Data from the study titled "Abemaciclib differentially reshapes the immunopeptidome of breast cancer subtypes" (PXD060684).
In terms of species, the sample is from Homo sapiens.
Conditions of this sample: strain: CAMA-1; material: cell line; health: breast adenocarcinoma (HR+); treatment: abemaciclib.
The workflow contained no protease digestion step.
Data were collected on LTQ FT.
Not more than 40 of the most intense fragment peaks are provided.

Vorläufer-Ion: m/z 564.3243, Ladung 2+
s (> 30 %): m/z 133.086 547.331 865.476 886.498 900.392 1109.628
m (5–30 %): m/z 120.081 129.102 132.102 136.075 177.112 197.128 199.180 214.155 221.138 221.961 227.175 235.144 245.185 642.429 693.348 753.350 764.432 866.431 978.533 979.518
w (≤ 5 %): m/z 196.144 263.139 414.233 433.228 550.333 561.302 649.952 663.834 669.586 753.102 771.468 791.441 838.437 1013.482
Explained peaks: y1+ (132.10) | y2+ (245.19) | y6+ (642.43) | y7+ (771.47) | y8+ (886.50) | y2-H2O+ (227.18) | b7-NH3+ (753.35) | b8-NH3+ (866.43) | b8-H2O++ (433.23) | b9-H2O+ (978.53) | b9-NH3+ (979.52) | a2+ (214.16)
Best match: QLDEARGLLL
Conf.: very high
Mods: none | Chemical formula: C49H86N14O16 | Calculated monoisotopic mass: 1126.6346 Da | Precursor mass error: -0.5 ppm | Backbone bonds with an ion: 5 of 9 | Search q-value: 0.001 | Source protein: E3 ubiquitin-protein ligase BRE1B (RNF40, O75150) | Protein's organism: Homo sapiens | Neutral mass: 1126.634 Da | Order not fixed by the main ion series: Q1-L2, A5-L8